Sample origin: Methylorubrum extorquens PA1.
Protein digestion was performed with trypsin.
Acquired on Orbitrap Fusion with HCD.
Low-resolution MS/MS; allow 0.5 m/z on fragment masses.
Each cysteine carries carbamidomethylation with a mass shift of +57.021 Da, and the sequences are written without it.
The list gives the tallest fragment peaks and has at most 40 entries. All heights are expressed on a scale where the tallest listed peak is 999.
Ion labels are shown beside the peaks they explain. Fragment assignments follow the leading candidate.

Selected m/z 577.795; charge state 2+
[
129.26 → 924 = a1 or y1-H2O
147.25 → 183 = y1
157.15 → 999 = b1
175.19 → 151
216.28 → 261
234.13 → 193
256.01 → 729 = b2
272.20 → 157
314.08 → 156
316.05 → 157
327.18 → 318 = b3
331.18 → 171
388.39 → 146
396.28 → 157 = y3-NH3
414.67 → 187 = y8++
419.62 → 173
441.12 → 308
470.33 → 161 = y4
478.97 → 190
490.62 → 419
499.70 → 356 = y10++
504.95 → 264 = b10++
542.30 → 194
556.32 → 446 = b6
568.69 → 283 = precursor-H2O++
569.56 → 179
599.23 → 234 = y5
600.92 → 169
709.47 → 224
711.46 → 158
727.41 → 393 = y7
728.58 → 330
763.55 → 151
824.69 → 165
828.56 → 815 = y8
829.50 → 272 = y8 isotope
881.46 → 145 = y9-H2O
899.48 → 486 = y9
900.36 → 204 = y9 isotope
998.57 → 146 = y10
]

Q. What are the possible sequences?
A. {"[Carbamyl]-LVATGAEGHEK": 0.90}

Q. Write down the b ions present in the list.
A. b1, b2, b3, b6 and b10.

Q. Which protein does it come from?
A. DEAD-box ATP-dependent RNA helicase RhpA (KEC54_22425, A0AAX3WCS8), residues 221 to 231 (not unique: other genes encoding it, 1).